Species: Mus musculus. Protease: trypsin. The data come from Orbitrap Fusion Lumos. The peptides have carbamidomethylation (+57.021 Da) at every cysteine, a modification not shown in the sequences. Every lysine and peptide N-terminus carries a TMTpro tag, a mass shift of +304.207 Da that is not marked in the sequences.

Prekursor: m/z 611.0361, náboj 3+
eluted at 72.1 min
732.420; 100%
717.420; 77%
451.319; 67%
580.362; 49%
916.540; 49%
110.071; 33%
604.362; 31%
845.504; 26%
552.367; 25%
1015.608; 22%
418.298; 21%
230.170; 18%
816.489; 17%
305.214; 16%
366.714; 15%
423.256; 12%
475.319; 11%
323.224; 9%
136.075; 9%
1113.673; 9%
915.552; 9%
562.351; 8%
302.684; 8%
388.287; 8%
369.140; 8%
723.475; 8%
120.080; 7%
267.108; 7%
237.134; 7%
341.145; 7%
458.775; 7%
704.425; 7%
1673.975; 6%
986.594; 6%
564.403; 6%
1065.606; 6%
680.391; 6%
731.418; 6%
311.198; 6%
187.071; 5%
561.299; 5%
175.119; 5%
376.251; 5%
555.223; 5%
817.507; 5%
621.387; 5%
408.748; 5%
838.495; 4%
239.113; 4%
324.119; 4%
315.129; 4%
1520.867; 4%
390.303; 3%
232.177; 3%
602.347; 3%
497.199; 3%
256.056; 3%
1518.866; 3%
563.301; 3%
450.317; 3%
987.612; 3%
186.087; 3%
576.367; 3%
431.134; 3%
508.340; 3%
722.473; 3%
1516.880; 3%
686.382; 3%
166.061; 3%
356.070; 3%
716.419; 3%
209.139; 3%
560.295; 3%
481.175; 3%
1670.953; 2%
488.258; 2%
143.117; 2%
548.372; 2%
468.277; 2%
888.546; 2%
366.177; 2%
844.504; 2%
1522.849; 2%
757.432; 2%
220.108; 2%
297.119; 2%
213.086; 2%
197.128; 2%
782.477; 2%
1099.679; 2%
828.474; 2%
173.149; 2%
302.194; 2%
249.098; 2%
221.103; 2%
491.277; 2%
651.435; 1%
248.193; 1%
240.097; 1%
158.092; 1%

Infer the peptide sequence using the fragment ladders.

Precursor record: m/z 611.0361 | charge 3+ | neutral mass 1830.086 Da.

y-ion series, C-terminus onward, starting at 19.018 (water plus a proton):
y1 451.319: +432.301 = K(+304.21)
y2 580.362: +129.043 = E
y3 717.420: +137.058 = H
y4 816.489: +99.069 = V
y5 915.552: +99.063 = V
y6 986.594: +71.042 = A
y7 1099.679: +113.085 = L/I
The last y ion falls 731.41 short of MH+, which corresponds to unidentified residues

b series, read from the N-terminus, starting from a proton (1.007):
b1 418.298: +417.291 = L/I with the terminal +304.21
b2 475.319: +57.021 = G
b3 604.362: +129.043 = E
b4 732.420: +128.058 = Q
b5 845.504: +113.084 = L/I
b6 916.540: +71.036 = A
b7 1015.608: +99.068 = V

Match: LGEQIAVVHEK, calculated mass 1830.086 Da. Caveat: nothing in these steps tells L from I.

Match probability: 99%
What each peak is: {"451.319": "y1", "580.362": "y2", "717.420": "y3", "816.489": "y4", "408.748": "y4^2", "915.552": "y5", "986.594": "y6", "1099.679": "y7", "418.298": "b1", "475.319": "b2", "604.362": "b3", "732.420": "b4", "845.504": "b5", "916.540": "b6", "1015.608": "b7", "562.351": "y2-H2O", "828.474": "b5-NH3", "390.303": "a1", "576.367": "a3", "704.425": "a4", "817.507": "a5", "888.546": "a6", "987.612": "a7", "187.071": "int(GE)", "209.139": "int(VH-CO)", "237.134": "int(VH)", "239.113": "int(HE-CO)", "249.098": "int(HE-H2O)", "267.108": "int(HE)", "297.119": "int(GEQ-H2O)", "315.129": "int(GEQ)", "366.177": "int(VHE)", "110.071": "H immonium", "305.214": "whole tag"}